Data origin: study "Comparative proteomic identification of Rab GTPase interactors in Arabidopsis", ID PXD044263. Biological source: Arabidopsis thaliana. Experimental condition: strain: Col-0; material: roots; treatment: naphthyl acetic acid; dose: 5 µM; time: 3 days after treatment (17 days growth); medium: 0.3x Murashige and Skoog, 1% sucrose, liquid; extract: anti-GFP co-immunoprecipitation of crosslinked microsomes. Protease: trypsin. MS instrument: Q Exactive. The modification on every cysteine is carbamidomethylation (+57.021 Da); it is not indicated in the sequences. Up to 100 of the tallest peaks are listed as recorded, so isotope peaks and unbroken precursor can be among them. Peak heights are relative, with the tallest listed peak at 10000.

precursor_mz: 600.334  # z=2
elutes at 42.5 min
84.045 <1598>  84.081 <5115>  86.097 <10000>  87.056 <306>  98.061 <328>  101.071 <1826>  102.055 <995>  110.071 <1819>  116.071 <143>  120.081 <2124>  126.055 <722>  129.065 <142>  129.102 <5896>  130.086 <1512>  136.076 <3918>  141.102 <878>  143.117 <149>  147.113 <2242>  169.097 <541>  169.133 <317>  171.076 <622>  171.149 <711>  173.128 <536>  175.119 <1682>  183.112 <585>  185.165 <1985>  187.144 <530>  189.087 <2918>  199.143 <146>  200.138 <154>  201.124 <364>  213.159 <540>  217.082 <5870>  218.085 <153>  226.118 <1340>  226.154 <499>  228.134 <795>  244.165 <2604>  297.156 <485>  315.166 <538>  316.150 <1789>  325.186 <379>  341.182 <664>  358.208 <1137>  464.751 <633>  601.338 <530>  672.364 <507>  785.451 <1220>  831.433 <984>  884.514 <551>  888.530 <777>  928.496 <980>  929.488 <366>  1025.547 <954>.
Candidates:
1. SEVVLNSLNPK (99%)
Modifications: none
Bonds covered: 7 of 10
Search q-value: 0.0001
Assigned peaks: y1 +K = 147.113 | y2 +P = 244.165 | y3 +N = 358.208 | y6 +NSL = 672.364 | y7 +L = 785.451 | y8 +V = 884.514 | b2 +SE = 217.082 | b3 +V = 316.150 | y1-H2O = 129.102 | y1-NH3 = 130.086 | y2-H2O = 226.154 | y3-NH3 = 341.182 | a2 = 189.087 | internal-VV-CO = 171.149 | internal-SL-CO = 173.128 | internal-SL-H2O = 183.112 | internal-VL-CO = 185.165 | internal-VV = 199.143 | internal-LN-CO = 200.138 | internal-SL = 201.124 | internal-VL = 213.159 | internal-LN = 228.134 | internal-LNS = 315.166 | internal-LNP = 325.186 | imm. E-H2O = 84.045 | imm. K-NH3 = 84.081 | imm. L/I = 86.097 | imm. N = 87.056 | imm. E = 102.055 | b2 M+1 = 218.085
Probably mixed in: APQVYTIPPPKEQMAK [z=3] - b2 = 169.097 | b3 = 297.156 | y7 = 831.433 | y8 = 928.496 | y9 = 1025.547